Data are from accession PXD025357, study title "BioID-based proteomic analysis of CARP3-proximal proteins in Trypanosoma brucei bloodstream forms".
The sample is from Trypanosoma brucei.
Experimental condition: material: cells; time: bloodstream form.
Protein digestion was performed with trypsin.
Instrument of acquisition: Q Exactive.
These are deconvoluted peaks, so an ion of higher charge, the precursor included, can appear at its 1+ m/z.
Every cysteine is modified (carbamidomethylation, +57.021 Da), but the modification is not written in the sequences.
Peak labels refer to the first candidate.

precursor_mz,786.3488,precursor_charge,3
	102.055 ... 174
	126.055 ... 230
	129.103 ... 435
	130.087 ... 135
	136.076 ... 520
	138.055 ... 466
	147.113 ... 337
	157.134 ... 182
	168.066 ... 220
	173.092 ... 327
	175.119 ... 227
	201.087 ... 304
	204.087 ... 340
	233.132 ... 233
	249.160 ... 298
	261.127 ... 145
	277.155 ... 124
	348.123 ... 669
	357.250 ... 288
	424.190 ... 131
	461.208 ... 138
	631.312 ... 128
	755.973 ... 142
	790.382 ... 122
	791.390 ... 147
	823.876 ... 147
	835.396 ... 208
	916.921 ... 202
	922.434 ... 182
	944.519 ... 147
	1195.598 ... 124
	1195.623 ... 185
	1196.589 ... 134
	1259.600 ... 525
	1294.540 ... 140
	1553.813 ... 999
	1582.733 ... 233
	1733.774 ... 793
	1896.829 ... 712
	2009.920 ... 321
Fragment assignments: y1 at 147.11; y6 at 790.38; y10 at 1259.60; y14 2+ at 823.88; y15 at 1733.77; y16 at 1896.83; y17 at 2009.92; b2 at 201.09; b3 at 348.12; b4 at 461.21; y1-H2O at 129.10; y1-NH3 at 130.09; y10-CH4SO at 1195.60; y14-CH4SO at 1582.73; a2 at 173.09; internal-M(+15.99)L-CO at 233.13; internal-LY-CO at 249.16; internal-M(+15.99)L at 261.13; internal-LY at 277.16; internal-M(+15.99)LY at 424.19; imm(E) at 102.06; imm(Y) at 136.08
Possible peptides:
* AEM(+15.99)LYSGESNPDEKYYM(+15.99)GIK	90%
Formula: C102H153N23O37S2
Explained intensity: 60%
Cleavages seen: 8 of 19
From protein: Elongation factor 2 (Tb10.70.2650, Q38BE4)
Organism: Trypanosoma brucei
Residues the ladder does not order: A1-E2, G7-N10, P11-K14, Y15-I19